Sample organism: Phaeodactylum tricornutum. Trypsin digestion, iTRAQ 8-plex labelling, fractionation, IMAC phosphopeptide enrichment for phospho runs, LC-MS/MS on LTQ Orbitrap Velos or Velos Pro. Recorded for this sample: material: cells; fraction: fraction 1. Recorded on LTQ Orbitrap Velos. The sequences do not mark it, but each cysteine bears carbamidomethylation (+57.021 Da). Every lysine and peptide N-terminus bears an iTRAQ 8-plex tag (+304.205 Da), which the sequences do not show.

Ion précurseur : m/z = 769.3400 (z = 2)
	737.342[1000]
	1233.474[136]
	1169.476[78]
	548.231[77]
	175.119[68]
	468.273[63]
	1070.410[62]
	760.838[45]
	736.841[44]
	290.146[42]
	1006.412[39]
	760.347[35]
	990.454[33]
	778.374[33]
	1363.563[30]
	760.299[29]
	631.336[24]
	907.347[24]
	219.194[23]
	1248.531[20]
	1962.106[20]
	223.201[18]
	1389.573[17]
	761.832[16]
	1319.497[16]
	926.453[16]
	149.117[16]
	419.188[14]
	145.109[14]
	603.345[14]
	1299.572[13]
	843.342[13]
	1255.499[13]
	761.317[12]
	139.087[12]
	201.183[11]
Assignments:
175.119: y1
290.146: y2
419.188: y3
468.273: b1
548.231: y4
603.345: a2
631.336: b2
737.342: parent-CH4SO++
760.838: parent-NH3++
778.374: b3
843.342: y7-CH4SO
907.347: y7
926.453: b5-CH4SO
990.454: b5
1006.412: y8-CH4SO
1070.410: y8
1248.531: b7
1299.572: b8-CH4SO
1363.563: b8
Likeliest peptide: YYM[Oxidation]PDEEDR
Confidence: 99%
Modifications: oxidation on M3 | Calculated mass: 1536.6709 Da | Bonds covered: 7 of 8 | Observed mass: 1536.665 Da | Stretches of unproven order: P4-D5